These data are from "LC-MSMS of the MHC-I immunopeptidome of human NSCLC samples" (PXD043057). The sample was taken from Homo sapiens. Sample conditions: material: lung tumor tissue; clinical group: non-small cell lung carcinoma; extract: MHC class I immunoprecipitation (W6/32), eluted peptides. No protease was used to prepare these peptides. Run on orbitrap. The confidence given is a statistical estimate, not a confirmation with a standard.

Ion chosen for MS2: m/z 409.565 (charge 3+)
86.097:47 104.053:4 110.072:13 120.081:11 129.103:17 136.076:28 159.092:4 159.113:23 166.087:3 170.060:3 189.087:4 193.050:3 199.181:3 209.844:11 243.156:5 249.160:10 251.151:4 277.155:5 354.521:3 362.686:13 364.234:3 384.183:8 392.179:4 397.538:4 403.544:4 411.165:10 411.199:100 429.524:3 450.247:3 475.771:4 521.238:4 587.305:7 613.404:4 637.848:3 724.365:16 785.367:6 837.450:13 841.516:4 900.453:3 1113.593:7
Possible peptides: {"IYLIHHQRF": 0.99}
Modifications: none; Molecular formula: C59H87N17O12; Matched intensity: 44%; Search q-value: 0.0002; Taxon: Homo sapiens; Neutral mass: 1225.673 Da
Marked peaks: {"86.097": "Imm-L/I", "136.076": "Imm-Y", "724.365": "y5", "837.450": "y6", "362.686": "y5^2+", "110.072": "Imm-H", "120.081": "Imm-F", "249.160": "a2", "1113.593": "y8", "587.305": "y4", "277.155": "b2", "251.151": "IH internal", "475.771": "y7^2+", "450.247": "y3", "166.087": "y1", "364.234": "LIH internal"}